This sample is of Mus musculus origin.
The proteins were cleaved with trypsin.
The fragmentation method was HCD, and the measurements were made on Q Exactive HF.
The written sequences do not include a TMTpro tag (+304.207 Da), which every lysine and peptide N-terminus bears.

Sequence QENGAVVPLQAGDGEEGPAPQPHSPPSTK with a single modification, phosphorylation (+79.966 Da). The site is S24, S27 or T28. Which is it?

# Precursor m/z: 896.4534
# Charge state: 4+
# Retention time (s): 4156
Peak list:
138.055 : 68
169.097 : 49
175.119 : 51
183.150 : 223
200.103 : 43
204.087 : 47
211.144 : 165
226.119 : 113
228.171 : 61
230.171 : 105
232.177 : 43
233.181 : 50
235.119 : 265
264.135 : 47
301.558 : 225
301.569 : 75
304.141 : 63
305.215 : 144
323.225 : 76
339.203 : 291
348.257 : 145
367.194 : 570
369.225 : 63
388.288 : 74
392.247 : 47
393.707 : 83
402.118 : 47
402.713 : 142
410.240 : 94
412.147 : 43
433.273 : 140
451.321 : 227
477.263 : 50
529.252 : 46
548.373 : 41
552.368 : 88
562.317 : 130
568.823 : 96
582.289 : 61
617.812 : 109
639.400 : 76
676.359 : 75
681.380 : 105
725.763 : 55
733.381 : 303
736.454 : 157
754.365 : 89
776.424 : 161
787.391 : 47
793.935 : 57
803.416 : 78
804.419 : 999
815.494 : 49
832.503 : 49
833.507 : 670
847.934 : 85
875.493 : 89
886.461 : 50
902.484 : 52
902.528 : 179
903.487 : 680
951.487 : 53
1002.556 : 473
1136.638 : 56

The modified site is S24, giving QENGAVVPLQAGDGEEGPAPQPHS(+79.97)PPSTK. The evidence from y3 at 639.400, y4 at 736.454 and y5 at 833.507 fits S24 and not S27. Take y2 at 552.368, y4 at 736.454 and y5 at 833.507: this evidence fits S24 and not T28.

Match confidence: firm, 99%
Assigned peaks: 804.419 [b5]; 903.487 [b6]; 833.507 [y5]; 1002.556 [b7]; 733.381 [b4]; 339.203 [internal-PLQ]; 235.119 [internal-PH]; 451.321 [y1]; 183.150 [internal-PL-CO]; 902.528 [y6-H3PO4]; 211.144 [internal-PL]; 776.424 [a5]; 736.454 [y4]; 305.215 [cleaved tag]; 433.273 [b1]; 562.317 [b2]; 226.119 [internal-PQ]; 617.812 [y8^2+]; 681.380 [y10-H3PO4^2+]; 568.823 [y8-H3PO4^2+]; 410.240 [internal-PLQA]; 875.493 [a6]; 552.368 [y2]; 639.400 [y3]; 676.359 [b3]; 582.289 [internal-PLQAGD]; 793.935 [y13-H3PO4^2+]; 1136.638 [y8-H3PO4]; 951.487 [y16-H3PO4^2+]; 886.461 [b6-NH3]; 169.097 [internal-PA]; 815.494 [y5-H2O]; 402.118 [internal-PHS(+79.97)]; 787.391 [b5-NH3]; 200.103 [internal-QA]